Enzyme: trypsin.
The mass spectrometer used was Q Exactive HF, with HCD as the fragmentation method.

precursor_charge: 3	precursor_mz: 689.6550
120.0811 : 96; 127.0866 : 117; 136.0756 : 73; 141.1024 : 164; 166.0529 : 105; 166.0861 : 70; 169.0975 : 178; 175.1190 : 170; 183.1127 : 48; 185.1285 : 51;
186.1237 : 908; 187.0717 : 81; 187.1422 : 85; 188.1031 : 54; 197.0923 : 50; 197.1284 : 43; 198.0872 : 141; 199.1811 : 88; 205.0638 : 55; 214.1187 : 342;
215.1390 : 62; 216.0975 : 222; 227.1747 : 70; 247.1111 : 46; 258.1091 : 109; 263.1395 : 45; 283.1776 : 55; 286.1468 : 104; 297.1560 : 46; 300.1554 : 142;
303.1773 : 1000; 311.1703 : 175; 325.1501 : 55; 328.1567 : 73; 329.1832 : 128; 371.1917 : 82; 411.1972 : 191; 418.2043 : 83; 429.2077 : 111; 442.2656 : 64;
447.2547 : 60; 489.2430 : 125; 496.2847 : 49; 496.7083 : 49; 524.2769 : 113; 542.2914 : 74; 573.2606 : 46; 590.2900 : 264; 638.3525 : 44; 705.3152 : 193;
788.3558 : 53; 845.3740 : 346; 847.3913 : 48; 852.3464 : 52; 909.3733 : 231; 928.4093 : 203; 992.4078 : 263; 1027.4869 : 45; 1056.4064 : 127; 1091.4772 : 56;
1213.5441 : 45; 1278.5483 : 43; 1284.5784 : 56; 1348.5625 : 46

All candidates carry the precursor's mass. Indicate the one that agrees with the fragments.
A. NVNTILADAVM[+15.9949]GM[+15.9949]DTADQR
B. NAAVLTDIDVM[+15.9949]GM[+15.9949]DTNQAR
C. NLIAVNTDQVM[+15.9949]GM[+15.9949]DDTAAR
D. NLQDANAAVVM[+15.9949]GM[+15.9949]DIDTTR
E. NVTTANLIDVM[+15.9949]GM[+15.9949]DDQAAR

NVNTILADAVM[+15.9949]GM[+15.9949]DTADQR, labeled A. Matched b and y ions stand at 12 for A, 1 for B, 2 for C, 1 for D and 2 for E.

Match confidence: 99%
Identified fragments: 175.1190 (y1), 303.1773 (y2), 418.2043 (y3), 489.2430 (y4), 590.2900 (y5), 705.3152 (y6), 852.3464 (y7), 909.3733 (y8), 1056.4064 (y9), 214.1187 (b2), 429.2077 (b4), 542.2914 (b5), 573.2606 (y5-NH3), 788.3558 (y7-CH4SO), 845.3740 (y8-CH4SO), 992.4078 (y9-CH4SO), 1091.4772 (y10-CH4SO), 197.0923 (b2-NH3), 411.1972 (b4-H2O), 524.2769 (b5-H2O), 638.3525 (b6-NH3), 186.1237 (a2), 185.1285 (LA internal), 187.0717 (AD internal), 187.1422 (TI-CO internal), 188.1031 (NT-CO internal), 197.1284 (TI-H2O internal), 198.0872 (NT-H2O internal), 199.1811 (IL-CO internal), 205.0638 (M[+15.9949]G internal), 215.1390 (TI internal), 216.0975 (NT internal), 227.1747 (IL internal), 247.1111 (VM[+15.9949] internal), 258.1091 (ADA internal), 300.1554 (LAD internal), 311.1703 (NTI-H2O internal), 329.1832 (NTI internal), 371.1917 (LADA internal), 442.2656 (NTIL internal)